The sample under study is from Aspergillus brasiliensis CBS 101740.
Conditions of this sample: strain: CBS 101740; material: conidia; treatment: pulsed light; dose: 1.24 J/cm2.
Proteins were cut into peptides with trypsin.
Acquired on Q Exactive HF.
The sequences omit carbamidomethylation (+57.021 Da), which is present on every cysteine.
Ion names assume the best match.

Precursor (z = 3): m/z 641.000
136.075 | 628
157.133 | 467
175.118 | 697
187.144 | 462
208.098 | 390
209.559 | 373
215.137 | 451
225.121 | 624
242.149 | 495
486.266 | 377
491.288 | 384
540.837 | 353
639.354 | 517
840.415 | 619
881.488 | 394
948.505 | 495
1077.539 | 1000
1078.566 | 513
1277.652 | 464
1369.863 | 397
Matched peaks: y9+ (1077.539); y1+ (175.118); b2-NH3+ (225.121); y15++ (840.415); b2+ (242.149); y8+ (948.505); y11+ (1277.652); y4+ (491.288)
Putative peptide: LQSSVESLESELQSTKR (prob. 90%)
Modified residues: none; Formula: C79H137N23O32; Theoretical neutral mass: 1919.9800 Da; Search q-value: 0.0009; Protein: Nucleoprotein TPR/MLP1 domain-containing protein (ASPBRDRAFT_498567, A0A1L9UNR3); Species: Aspergillus brasiliensis; Order not fixed by the main ion series: L1-Q2, S3-E6, S7-L8, S10-Q13, S14-K16